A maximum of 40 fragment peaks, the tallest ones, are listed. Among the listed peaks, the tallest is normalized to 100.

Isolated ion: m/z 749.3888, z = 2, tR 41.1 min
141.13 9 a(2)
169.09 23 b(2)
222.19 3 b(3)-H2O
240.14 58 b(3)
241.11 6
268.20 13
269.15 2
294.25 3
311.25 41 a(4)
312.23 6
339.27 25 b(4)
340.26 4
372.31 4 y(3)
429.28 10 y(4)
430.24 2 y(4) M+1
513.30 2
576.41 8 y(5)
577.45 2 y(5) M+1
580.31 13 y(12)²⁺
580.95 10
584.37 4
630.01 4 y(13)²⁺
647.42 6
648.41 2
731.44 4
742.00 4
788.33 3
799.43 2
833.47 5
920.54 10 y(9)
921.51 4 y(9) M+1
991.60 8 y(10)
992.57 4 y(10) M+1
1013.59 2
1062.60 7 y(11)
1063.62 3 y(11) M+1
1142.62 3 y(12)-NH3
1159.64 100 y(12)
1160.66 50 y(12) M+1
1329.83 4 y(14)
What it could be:
- APAVPAASGEAFGPQK (99%)
Elemental formula: C67H104N18O21
Calculated mass: 1496.7623 Da
Explained intensity: 83%
Backbone bonds with an ion: 9 of 15
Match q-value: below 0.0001
Protein match: Apicomplexan specific, related protein (TGME49_223790, S8G5H2)
Protein's organism: Toxoplasma gondii
Neutral mass: 1496.763 Da

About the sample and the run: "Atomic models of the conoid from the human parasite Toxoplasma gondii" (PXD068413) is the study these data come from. The analysed material came from Toxoplasma gondii. Cryo-EM structures of the Toxoplasma gondii conoid complexes were determined and conoid proteins identified. Proteomics of isolated conoid preparations (gel-separated, pooled sections) supported protein identification; a single run is deposited. Digestion was done with trypsin. Measured on Orbitrap Eclipse. Fragments were measured at unit resolution, so match them within 0.5 m/z.